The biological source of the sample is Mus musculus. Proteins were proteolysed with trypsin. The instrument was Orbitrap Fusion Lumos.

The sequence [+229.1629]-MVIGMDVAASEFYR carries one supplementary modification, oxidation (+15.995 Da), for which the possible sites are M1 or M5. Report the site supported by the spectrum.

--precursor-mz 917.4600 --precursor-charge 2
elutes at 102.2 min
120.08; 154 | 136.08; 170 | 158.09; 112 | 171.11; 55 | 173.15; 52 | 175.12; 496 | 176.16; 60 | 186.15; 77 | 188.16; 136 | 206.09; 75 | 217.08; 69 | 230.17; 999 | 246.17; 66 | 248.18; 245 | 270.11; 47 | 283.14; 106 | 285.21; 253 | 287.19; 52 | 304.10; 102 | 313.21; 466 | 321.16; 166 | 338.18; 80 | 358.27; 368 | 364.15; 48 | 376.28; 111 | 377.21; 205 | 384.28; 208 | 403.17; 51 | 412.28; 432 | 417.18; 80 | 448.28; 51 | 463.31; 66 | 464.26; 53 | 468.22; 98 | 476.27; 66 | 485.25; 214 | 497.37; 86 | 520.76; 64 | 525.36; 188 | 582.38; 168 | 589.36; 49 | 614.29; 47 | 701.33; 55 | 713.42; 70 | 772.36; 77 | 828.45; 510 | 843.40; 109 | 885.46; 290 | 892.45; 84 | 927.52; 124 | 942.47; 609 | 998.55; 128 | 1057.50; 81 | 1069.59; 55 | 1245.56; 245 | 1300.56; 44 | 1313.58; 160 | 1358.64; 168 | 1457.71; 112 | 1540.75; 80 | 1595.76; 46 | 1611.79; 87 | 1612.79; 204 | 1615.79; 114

A fit to b1 at 377.21, y11 at 1245.56 and y12 at 1358.64 is obtained with M1 and not with M5. It is on M1, making the peptide [+229.1629]-M[+15.9949]VIGMDVAASEFYR.

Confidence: 99%
Peak assignments: 230.17 whole tag, 942.47 y8, 828.45 b6-CH4SO, 175.12 y1, 412.28 b2-CH4SO, 885.46 precursor-CH4SO^2, 1245.56 y11, 485.25 y3, 377.21 b1, 525.36 b3-CH4SO, 136.08 immonium Y, 1358.64 y12, 582.38 b4-CH4SO, 321.16 y2-NH3, 120.08 immonium F, 998.55 b8-CH4SO, 927.52 b7-CH4SO, 1457.71 y13, 158.09 y1-NH3, 843.40 y7, 304.10 internal GMD, 468.22 y3-NH3, 892.45 b6, 1057.50 y9, 338.18 y2, 417.18 internal IGMD, 772.36 y6, 713.42 b5-CH4SO, 476.27 b2, 1069.59 b9-CH4SO, 701.33 y5, 403.17 internal GMDV, 448.28 a2, 589.36 b3, 364.15 internal SEF, 614.29 y4